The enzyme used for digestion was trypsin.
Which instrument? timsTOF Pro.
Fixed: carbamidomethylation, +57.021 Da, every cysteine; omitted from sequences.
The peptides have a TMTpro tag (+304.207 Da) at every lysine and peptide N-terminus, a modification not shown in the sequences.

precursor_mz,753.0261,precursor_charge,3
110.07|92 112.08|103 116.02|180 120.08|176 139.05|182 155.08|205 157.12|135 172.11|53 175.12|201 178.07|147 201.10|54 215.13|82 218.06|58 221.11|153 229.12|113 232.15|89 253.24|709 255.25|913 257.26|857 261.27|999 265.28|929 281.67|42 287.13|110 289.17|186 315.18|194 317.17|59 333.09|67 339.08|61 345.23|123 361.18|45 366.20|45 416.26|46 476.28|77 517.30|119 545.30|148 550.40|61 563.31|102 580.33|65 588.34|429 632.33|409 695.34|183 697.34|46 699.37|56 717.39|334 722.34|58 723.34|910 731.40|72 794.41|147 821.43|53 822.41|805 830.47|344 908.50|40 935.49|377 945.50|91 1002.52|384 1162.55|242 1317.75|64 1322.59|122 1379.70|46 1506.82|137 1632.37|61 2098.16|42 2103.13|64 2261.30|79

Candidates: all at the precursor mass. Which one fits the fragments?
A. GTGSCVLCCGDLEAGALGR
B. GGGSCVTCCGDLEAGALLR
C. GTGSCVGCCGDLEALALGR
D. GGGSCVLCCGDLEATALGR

Option D, GGGSCVLCCGDLEATALGR. b and y ions with a match: 4 for A, 5 for B, 4 for C and 17 for D.

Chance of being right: 99%
Labelled peaks: 723.34 b5; 822.41 b6; 588.34 y6; 1002.52 y10; 935.49 b7; 830.47 y8; 717.39 y7; 1162.55 y11; 175.12 y1; 695.34 a5; 545.30 b4-H2O; 794.41 a6; 345.23 y3; 1322.59 y12; 517.30 y5; 563.31 b4; 945.50 y9; 232.15 y2; 476.28 b3; 333.09 internal CGD; 699.37 y7-H2O; 416.26 y4